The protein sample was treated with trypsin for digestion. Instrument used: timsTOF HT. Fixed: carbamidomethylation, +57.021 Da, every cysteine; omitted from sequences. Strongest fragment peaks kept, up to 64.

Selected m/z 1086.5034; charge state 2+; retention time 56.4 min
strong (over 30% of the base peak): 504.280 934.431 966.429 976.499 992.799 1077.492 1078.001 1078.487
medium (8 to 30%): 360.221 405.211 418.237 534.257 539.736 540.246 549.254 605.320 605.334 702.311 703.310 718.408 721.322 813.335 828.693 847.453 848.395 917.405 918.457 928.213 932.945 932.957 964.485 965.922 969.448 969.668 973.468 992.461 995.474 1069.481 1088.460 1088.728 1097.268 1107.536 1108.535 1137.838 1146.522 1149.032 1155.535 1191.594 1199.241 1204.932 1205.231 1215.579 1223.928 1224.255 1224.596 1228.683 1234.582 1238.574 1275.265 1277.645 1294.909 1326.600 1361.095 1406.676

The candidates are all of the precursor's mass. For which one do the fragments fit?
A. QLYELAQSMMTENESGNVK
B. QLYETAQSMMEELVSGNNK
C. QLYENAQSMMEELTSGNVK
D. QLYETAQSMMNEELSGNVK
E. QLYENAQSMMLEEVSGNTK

(C)
Matched b and y ion counts: 5 for A, 3 for B, 12 for C, 5 for D and 8 for E.

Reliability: high
Matched peaks: 360.221 [y3]; 405.211 [b3]; 504.280 [y5]; 534.257 [b4]; 605.320 [y6]; 702.311 [b6-NH3]; 718.408 [y7]; 847.453 [y8]; 917.405 [b8-NH3]; 934.431 [b8]; 965.922 [y17²⁺]; 976.499 [y9]; 1077.492 [precursor-H2O²⁺]; 1078.001 [precursor-NH3²⁺]; 1107.536 [y10]; 1108.535 [y10 M+1]; 1238.574 [y11]